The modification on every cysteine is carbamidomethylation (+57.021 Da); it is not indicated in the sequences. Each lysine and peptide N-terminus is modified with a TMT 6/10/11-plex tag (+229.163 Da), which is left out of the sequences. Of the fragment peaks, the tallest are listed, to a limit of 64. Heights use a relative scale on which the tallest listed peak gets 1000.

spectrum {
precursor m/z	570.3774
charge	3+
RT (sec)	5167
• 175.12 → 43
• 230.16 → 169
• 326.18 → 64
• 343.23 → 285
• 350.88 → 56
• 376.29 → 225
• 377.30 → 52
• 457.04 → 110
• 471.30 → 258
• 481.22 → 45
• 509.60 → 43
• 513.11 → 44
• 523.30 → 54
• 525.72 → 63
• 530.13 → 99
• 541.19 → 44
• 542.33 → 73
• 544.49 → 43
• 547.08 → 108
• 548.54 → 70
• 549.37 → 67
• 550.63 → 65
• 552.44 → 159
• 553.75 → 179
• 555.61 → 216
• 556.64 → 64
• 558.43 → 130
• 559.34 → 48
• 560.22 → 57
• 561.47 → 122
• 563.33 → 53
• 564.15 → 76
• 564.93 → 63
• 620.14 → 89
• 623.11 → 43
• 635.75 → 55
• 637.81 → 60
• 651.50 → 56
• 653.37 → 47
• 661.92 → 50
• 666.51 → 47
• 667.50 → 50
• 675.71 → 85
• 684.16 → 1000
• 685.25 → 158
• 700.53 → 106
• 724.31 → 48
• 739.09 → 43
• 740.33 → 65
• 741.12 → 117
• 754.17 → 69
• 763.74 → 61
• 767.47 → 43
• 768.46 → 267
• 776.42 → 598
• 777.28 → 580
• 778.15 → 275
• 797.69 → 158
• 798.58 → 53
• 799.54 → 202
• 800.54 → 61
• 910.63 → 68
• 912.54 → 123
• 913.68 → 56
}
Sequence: LQVNILVKPAR
Conf.: very high, 99%
Modifications: only the fixed ones
Molecular formula: C73[13C]8H143N19[15N]2O18
Calculated mass: 1708.1129 Da
Error: -1.5 ppm
Intensity explained: 37%
Neutral mass: 1708.110 Da
Stretches of unproven order: L1-Q2, V3-I5, K8-A10
Assigned peaks:
| m/z | ion |
|---|---|
| 175.12 | y1 |
| 326.18 | y3-17 |
| 343.23 | y3 or b1 |
| 457.04 | y6^2 |
| 471.30 | b2 |
| 542.33 | a3 |
| 552.44 | b3-18 |
| 620.14 | y9^2 |
| 684.16 | y10^2 or b8^2 |
| 700.53 | y4 |
| 768.46 | b10^2 |
| 799.54 | y5 |
| 800.54 | y5 M+1 |
| 910.63 | b6 |
| 912.54 | y6 |
| 913.68 | y6 M+1 |

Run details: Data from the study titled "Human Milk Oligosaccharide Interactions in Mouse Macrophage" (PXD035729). Species: Mus musculus. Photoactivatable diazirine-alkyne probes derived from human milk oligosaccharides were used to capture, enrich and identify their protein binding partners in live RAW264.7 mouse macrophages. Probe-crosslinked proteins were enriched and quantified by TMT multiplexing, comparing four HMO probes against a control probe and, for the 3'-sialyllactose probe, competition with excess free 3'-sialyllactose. Experimental condition: strain: RAW 264.7; material: macrophage cells; extract: streptavidin enrichment of probe-crosslinked proteins. The digesting enzyme was trypsin. Fragmentation was done with CID. Fragment tolerance: 0.5 m/z.